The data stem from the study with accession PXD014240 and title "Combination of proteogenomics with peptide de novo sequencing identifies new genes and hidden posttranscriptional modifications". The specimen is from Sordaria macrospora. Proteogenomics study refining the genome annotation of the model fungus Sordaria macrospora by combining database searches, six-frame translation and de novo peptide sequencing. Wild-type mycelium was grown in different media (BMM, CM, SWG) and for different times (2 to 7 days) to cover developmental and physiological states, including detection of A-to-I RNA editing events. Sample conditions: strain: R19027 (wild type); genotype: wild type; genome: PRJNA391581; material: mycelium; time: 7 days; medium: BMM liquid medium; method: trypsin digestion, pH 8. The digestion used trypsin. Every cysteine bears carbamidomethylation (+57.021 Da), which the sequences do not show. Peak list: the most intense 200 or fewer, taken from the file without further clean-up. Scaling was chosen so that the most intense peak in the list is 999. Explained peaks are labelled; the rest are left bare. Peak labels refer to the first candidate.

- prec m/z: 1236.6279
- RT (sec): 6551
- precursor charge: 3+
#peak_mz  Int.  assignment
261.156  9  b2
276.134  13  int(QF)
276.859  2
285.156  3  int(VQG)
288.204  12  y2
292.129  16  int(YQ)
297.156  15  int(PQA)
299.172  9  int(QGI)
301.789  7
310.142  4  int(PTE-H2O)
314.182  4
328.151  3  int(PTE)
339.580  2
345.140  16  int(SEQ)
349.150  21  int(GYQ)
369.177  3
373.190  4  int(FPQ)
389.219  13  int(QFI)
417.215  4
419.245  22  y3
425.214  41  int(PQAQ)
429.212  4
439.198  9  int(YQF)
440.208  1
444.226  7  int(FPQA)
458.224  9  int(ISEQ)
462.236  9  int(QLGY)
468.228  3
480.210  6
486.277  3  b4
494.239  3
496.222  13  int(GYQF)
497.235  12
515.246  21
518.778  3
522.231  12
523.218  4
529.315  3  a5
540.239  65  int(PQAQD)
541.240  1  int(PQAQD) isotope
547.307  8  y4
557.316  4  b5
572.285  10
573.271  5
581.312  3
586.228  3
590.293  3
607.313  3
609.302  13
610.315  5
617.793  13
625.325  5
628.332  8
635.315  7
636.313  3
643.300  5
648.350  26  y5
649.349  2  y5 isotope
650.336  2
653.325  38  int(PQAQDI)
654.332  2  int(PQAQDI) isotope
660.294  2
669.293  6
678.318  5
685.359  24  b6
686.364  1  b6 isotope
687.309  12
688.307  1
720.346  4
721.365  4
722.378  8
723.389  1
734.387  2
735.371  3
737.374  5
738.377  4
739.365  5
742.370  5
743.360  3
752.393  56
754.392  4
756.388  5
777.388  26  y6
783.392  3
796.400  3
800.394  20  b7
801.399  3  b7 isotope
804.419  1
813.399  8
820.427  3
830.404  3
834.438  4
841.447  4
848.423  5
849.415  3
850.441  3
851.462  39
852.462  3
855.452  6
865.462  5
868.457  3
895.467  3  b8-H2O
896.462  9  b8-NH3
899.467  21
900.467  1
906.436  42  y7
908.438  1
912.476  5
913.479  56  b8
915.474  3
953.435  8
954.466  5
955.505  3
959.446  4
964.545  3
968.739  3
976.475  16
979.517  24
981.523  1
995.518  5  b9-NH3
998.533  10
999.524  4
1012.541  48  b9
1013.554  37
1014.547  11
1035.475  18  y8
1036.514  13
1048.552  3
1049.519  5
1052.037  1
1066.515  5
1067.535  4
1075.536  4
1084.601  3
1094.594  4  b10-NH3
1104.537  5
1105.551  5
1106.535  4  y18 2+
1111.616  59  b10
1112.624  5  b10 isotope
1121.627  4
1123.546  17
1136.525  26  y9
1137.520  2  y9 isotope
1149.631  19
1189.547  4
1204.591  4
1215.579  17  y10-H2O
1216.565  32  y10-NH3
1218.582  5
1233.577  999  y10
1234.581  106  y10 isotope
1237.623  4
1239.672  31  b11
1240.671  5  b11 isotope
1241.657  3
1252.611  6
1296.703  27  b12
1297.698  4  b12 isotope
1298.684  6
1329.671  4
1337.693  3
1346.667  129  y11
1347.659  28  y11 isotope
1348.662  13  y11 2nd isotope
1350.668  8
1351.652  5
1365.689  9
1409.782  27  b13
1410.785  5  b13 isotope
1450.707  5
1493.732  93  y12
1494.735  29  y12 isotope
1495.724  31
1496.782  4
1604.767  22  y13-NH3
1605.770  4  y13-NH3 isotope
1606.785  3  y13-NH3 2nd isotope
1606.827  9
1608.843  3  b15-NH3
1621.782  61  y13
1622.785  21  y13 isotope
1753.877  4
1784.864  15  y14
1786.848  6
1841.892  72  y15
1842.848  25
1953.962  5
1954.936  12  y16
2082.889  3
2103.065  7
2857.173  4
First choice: IFPQAQDIVVQGISEQLGYQFIPTEEETQMLR (confidence 99%)
Calculated monoisotopic mass: 3706.8553 Da; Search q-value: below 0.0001; Neutral mass: 3706.862 Da